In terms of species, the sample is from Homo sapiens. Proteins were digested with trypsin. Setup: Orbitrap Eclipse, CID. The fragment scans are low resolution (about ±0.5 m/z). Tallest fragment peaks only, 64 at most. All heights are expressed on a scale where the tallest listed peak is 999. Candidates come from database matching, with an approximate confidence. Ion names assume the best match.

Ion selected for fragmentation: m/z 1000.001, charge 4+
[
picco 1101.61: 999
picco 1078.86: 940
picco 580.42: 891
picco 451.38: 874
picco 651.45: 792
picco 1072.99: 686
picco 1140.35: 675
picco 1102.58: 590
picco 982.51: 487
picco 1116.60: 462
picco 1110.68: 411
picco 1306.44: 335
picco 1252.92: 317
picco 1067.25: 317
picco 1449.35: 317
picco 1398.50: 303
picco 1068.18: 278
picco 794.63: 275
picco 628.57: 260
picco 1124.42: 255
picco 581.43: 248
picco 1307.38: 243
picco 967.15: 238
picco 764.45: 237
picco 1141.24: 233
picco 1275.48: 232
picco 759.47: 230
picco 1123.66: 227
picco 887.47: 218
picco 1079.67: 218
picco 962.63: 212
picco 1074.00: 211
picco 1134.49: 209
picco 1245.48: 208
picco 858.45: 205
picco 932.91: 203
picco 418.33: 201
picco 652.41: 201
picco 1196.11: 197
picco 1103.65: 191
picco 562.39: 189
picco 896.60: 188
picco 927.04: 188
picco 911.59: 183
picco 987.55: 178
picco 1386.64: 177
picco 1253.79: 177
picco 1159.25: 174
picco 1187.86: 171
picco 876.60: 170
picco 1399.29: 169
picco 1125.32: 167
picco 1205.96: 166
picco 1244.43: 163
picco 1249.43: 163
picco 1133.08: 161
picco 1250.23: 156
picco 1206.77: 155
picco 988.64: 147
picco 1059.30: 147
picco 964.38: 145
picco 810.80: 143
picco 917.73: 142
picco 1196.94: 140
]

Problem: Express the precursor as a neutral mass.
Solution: 3995.975 Da, obtained as 4 × (m/z − 1.00728).

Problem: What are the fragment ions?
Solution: y(1) (451.38) | y(2) (580.42) | y(3) (651.45) | y(4) (764.45) | y(5) (911.59) | y(13)^2 (982.51) | y(17)^2 (1205.96) | y(18)^2 (1249.43) | y(19)^2 (1306.44) | b(1) (418.33) | b(4) (759.47) | b(5) (858.45) | b(6) (987.55) | b(7) (1101.61) | b(10) (1386.64) | b(14)^2 (896.60) | b(19)^2 (1196.11) | b(20)^2 (1252.92) | b(22)^2 (1398.50) | y(2)-H2O (562.39) | b(14)-H2O^2 (887.47) | b(17)-H2O^2 (1072.99) | y(2) 13C (581.43) | y(3) 13C (652.41) | b(7) 13C (1102.58)

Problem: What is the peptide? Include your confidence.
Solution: (tmtpro)-LPDEVENPGMNSGM(ox)LEEDLIQYYQFLAEK(tmtpro)
Conf.: fairly high
Lower-ranked matches: (tmtpro)-LPDEVENPGM(ox)NSGMLEEDLIQYYQFLAEK(tmtpro) (very low)
Positional isomers that this scan does not fully resolve.